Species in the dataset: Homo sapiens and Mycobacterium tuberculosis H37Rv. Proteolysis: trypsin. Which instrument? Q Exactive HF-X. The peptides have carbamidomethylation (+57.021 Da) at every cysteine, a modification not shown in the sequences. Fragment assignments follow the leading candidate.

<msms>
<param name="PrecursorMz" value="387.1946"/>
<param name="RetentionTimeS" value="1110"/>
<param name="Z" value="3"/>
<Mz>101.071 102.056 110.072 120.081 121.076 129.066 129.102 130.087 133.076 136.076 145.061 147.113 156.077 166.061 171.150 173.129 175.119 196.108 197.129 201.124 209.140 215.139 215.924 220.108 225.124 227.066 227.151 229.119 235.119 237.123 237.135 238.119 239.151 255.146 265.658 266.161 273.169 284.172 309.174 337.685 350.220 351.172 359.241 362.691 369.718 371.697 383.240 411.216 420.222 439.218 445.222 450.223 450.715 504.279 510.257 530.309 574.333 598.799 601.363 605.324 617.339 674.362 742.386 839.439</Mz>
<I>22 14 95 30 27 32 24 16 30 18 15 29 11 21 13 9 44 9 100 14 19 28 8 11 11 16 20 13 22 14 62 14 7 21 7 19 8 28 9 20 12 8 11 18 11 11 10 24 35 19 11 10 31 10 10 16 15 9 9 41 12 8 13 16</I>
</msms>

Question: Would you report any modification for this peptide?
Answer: No modifications to list.

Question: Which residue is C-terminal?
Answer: Lysine, i.e. K.

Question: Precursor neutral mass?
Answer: M = (m/z − 1.00728) × 3 = 1158.562 Da.

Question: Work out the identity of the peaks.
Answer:
mz,ion
147.113,y1
284.172,y2
383.240,y3
530.309,y4
265.658,y4++
617.339,y5
309.174,y5++
674.362,y6
337.685,y6++
129.102,y1-H2O
130.087,y1-NH3
266.161,y2-H2O
450.223,y8-H2O++
450.715,y8-NH3++
225.124,b2-H2O
102.056,a1
215.139,a2
101.071,imm Q
110.072,imm H
120.081,imm F

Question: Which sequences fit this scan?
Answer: EIQDGSFVHK
Confidence: 99%
Apparently also in the isolation window: LVHVEEPHTETVR/4 at m/z 387.21, with y1 175.119, b3 350.220, y4 504.279, y5 605.324, y6 742.386, y7 839.439